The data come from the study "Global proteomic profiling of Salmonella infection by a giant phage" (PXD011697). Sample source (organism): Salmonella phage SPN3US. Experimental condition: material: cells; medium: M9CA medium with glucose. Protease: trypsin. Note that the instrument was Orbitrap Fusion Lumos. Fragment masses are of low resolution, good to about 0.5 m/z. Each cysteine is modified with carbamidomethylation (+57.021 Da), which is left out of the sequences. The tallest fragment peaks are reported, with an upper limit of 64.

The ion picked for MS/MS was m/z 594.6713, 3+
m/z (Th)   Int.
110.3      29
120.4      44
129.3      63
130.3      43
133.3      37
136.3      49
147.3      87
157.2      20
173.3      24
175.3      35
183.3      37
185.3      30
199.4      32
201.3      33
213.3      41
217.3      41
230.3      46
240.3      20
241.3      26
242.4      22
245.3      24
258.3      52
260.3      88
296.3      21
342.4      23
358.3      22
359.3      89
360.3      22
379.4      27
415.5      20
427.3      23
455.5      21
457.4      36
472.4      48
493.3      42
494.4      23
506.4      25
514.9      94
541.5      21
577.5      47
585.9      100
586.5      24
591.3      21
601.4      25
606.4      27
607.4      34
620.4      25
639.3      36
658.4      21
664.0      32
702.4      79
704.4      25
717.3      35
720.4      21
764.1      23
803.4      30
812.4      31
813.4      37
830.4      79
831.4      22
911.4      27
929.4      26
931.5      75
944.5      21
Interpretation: VGVTVLMATHDIGLISR, 0.90
Elemental formula: C78H136N22O23S | Calculated mass: 1780.9869 Da | Error: +2.9 ppm | Intensity explained: 11% | Precursor neutral mass: 1780.992 Da | Order not shown by the fragments: V1-G2, T4-V5, M7-A8, T9-D11, I12-S16
Annotated peaks: 157.2 b2 or y1-H2O, 175.3 y1, 358.3 y3-NH3, 506.4 y9(2+), 607.4 y11(2+), 658.4 y6, 664.0 y12(2+), 704.4 b14(2+) or y13-H2O(2+), 764.1 y14(2+), 813.4 y15(2+)